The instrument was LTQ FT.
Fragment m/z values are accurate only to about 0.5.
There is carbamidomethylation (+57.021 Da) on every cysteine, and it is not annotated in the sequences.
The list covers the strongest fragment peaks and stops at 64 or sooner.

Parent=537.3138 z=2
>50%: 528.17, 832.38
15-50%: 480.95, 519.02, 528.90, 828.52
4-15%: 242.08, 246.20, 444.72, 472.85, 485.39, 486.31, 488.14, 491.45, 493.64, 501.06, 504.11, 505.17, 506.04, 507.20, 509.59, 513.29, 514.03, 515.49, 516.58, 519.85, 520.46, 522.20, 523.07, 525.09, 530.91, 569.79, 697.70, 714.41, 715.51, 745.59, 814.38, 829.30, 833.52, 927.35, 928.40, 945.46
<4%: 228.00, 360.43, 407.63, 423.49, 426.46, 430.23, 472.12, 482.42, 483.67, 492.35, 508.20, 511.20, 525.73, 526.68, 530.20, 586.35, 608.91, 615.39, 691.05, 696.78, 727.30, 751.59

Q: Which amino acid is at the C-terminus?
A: K, that is, lysine.

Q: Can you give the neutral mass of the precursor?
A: First m/z − 1.00728, then × 2: 1072.613 Da.

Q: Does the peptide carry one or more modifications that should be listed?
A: The answer is no.

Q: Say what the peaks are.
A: 246.20: y2 +VK, 488.14: y4 +LE, 832.38: y7 +SQE, 480.95: y8^2+ +K, 242.08: b2 +IK, 586.35: b5 +SQE, 828.52: b7 +LE, 927.35: b8 +V, 727.30: y6-H2O, 814.38: y7-H2O, 528.17: precursor-H2O^2+, 833.52: y7 isotope, 928.40: b8 isotope

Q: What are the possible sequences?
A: IKSQELEVK - high

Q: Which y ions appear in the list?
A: y2, y4, y7 and y8.

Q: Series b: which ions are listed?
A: b2, b5, b7 and b8.

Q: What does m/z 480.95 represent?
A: The peak at m/z 480.95 is the ion y8^2+, which here means the last 8 residues (KSQELEVK), charge 2+.